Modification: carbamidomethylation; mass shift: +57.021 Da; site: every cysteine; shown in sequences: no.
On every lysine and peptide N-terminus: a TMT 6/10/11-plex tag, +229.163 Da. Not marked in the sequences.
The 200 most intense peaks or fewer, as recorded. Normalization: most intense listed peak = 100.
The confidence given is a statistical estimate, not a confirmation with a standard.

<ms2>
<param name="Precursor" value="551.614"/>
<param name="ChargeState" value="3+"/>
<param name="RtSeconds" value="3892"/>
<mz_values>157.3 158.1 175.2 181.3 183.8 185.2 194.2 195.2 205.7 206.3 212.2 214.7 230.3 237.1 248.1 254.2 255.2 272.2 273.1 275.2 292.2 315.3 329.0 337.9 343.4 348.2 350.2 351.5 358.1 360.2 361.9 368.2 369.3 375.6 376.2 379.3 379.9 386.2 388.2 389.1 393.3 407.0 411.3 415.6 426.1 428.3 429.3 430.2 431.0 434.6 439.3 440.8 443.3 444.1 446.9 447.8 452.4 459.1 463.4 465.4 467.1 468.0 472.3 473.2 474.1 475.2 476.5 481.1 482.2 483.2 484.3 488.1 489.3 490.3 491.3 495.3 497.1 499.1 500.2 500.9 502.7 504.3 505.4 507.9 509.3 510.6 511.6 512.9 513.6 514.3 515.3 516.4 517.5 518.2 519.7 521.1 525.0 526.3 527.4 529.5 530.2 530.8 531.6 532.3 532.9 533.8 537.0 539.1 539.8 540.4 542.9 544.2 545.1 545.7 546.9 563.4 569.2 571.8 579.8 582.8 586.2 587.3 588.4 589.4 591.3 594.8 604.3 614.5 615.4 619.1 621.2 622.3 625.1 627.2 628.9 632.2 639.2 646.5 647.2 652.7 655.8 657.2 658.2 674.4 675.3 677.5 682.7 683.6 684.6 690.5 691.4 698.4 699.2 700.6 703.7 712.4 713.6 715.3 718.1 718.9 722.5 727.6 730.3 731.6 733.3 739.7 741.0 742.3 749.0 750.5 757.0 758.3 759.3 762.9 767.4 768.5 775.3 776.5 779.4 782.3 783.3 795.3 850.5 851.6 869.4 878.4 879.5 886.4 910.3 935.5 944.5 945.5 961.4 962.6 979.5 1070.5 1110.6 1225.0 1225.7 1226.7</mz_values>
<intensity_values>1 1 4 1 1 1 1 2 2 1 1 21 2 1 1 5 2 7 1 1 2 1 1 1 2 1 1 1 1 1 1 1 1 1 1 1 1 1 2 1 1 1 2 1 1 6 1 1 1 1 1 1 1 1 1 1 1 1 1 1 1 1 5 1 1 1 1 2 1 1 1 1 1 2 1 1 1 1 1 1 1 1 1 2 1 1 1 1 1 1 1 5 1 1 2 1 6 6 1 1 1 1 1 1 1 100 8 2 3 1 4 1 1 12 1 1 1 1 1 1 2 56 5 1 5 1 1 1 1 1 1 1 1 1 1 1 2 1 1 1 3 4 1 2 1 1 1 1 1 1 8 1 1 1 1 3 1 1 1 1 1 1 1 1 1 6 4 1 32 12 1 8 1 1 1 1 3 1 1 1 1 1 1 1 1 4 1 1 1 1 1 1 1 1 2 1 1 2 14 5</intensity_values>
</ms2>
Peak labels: [(175.2, "y1 +R"), (428.3, "y3 +RP"), (214.7, "y3++"), (775.3, "y6 +TMD"), (388.2, "y6++"), (533.8, "y8++ +YQ"), (591.3, "y9++ +D"), (655.8, "y10++ +E"), (472.3, "b2 +LE"), (587.3, "b3 +D"), (750.5, "b4 +Y"), (878.4, "b5 +Q"), (1225.7, "b8 +TMD"), (691.4, "b9++ +R"), (739.7, "b10++ +P"), (254.2, "y2-H2O"), (411.3, "y3-NH3"), (526.3, "y4-NH3"), (758.3, "y6-NH3"), (545.7, "prec-H2O+++"), (429.3, "y3 13C"), (473.2, "b2 13C"), (527.4, "y4-NH3 13C"), (588.4, "b3 13C"), (759.3, "y6-NH3 13C"), (776.5, "y6 13C"), (879.5, "b5 13C"), (1226.7, "b8 13C")]
Interpretation: LEDYQTMDRPR
Probability correct: 0.99
Runners-up: none in contention
Molecular formula: C67[13C]4H114N19[15N]O23S; Matched intensity: 61%; Backbone bonds with an ion: 8 of 10; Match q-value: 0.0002; Species: Paratrimastix pyriformis; Precursor neutral mass: 1651.820 Da

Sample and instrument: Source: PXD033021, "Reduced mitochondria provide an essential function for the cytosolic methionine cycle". The sample originates from Paratrimastix pyriformis. Conditions of this sample: material: cells; tmt channels: differential centrifugation subcellular fractions (LOPIT). Enzymatic digestion was performed using trypsin. Mass spectrometer: Orbitrap Fusion. Fragmentation method: CID. Fragments were measured at unit resolution, so match them within 0.5 m/z.